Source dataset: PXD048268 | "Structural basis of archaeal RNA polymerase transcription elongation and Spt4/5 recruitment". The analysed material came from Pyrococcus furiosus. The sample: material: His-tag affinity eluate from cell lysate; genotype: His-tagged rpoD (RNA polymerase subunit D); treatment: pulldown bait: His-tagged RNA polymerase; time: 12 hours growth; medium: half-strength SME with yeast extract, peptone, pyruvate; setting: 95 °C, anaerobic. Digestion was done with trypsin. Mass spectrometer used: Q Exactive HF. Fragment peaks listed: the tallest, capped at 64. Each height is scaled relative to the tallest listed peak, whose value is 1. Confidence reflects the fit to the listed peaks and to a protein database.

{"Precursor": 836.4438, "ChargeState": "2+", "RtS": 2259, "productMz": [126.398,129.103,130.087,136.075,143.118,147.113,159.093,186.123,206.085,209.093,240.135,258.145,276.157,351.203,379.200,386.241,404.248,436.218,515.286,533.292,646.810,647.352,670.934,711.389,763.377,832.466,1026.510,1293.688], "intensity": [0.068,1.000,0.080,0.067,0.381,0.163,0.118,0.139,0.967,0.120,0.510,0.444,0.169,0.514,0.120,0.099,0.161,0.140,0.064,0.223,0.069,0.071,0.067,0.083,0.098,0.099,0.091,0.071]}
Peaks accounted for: [(129.103, "y1-H2O"), (351.203, "a4"), (258.145, "y2-H2O"), (533.292, "y4"), (276.157, "y2"), (147.113, "y1"), (404.248, "y3"), (436.218, "b5"), (379.200, "b4"), (209.093, "b2"), (159.093, "imm. W"), (386.241, "y3-H2O"), (832.466, "y6"), (763.377, "b13++"), (1026.510, "b9"), (711.389, "b7"), (130.087, "y1-NH3"), (647.352, "y10++"), (1293.688, "y10"), (515.286, "y4-H2O")]
Match: (pyro)-QPGLGKFEWIEKEK
Certainty: 99%
Alternative assignments: nothing close
Mods: cyclisation to pyroglutamate on the N-terminus | Mass error: +3.7 ppm | Intensity explained: 63% | From protein: DNA-directed RNA polymerase subunit Rpo7 (rpo7, Q8U439) | Residues: 167-180 | Residues whose order the peaks leave open: Q1-P2, G3-L4, K6-F7